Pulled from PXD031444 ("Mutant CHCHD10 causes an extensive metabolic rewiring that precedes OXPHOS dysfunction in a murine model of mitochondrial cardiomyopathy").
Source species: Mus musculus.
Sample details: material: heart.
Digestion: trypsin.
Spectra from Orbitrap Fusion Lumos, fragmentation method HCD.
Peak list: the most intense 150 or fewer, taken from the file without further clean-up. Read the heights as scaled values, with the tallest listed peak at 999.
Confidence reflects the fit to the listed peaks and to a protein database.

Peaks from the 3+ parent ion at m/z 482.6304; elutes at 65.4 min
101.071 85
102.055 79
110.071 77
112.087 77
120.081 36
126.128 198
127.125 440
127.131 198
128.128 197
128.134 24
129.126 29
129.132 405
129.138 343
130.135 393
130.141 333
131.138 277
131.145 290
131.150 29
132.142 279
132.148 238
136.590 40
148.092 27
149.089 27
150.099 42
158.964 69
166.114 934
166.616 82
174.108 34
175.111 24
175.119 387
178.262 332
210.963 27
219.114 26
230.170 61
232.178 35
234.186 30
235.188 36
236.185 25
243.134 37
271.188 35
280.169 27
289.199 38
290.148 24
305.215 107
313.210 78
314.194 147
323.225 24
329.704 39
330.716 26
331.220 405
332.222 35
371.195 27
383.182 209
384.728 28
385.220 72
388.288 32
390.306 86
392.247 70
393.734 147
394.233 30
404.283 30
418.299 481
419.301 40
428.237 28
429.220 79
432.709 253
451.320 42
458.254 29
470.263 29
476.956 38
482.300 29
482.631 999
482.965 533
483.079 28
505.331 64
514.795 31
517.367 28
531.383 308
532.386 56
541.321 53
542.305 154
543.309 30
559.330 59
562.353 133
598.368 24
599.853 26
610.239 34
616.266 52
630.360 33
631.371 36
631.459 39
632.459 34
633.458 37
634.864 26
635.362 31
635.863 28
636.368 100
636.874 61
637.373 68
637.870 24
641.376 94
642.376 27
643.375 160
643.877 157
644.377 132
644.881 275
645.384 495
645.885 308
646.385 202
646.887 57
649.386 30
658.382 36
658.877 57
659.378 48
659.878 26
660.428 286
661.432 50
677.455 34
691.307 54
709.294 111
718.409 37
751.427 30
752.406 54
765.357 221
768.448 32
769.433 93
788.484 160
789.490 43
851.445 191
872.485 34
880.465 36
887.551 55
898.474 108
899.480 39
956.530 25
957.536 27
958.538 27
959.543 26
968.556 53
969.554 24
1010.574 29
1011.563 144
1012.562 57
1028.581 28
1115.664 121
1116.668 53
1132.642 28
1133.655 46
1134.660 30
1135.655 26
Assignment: (tmtpro)-IIEQVLDRR - 0.99
Mods: a TMTpro tag on the N-terminus; Chemical formula: C57[13C]7H113N17[15N]2O18; Calculated mass: 1444.8687 Da; Mass error: +0.5 ppm; Share of listed intensity explained: 66%; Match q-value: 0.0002; From protein: Vacuolar protein sorting-associated protein 33B (Vps33b, P59016); Protein positions: 524-532; Organism: Mus musculus; Neutral mass: 1444.869 Da; Residues whose order the peaks leave open: L6-D7
Interpreted peaks:
482.631	parent+++
166.114	y2++
482.965	parent+++ M+1
418.299	b1
127.125	tag reporter
331.220	y2
129.132	tag reporter
130.135	tag reporter
175.119	y1
129.138	tag reporter
130.141	tag reporter
531.383	b2
131.145	tag reporter
660.428	b3
132.142	tag reporter
131.138	tag reporter
132.148	tag reporter
126.128	tag reporter
127.131	tag reporter
128.128	tag reporter
788.484	b4
542.305	y4-NH3
314.194	y2-NH3
393.734	y6++
1011.563	y8-NH3
1115.664	b7
898.474	y7-NH3
305.215	tag ion
641.376	y5-NH3
769.433	y6-NH3
390.306	a1
101.071	immonium Q
166.616	y2++ M+1
429.220	y3-NH3
102.055	immonium E
313.210	y2-H2O
112.087	immonium R-NH3
385.220	y6-NH3++
559.330	y4
1012.562	y8-NH3 M+1
532.386	b2 M+1
887.551	b5
1116.668	b7 M+1
541.321	y4-H2O
661.432	b3 M+1
789.490	b4 M+1
419.301	b1 M+1
329.704	y5++
899.480	y7-NH3 M+1
476.956	parent-NH3+++
243.134	int(IE)
332.222	y2 M+1
768.448	y6-H2O
514.795	y8++
543.309	y4-NH3 M+1
394.233	y6++ M+1
129.126	tag reporter
458.254	y7++
131.150	tag reporter
470.263	int(IEQV)
1010.574	y8-H2O
1028.581	y8
428.237	y3-H2O
384.728	y6-H2O++
280.169	y4++
371.195	int(IEQ)
642.376	y5-NH3 M+1
128.134	tag reporter